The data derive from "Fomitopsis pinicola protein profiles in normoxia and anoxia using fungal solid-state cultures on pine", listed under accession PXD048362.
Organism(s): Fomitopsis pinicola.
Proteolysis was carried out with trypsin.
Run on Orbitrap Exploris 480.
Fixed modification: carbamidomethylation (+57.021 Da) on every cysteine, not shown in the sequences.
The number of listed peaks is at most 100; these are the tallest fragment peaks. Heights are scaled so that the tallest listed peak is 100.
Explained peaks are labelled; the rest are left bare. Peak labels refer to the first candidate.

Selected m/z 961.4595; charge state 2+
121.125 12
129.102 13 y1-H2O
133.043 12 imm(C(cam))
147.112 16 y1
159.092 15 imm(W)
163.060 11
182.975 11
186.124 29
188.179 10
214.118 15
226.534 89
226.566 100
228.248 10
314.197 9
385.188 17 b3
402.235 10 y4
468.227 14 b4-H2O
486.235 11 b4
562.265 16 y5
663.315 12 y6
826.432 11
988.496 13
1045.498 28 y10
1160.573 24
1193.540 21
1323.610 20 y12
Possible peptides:
- TPWTIMFGPDLTCPGTK	0.99
Modifications: only the fixed ones | Calculated monoisotopic mass: 1920.9114 Da | Mass error: -3.6 ppm | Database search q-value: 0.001 | Measured neutral mass: 1920.904 Da | Order not shown by the fragments: T1-W3, M6-F7, G8-L11, P14-T16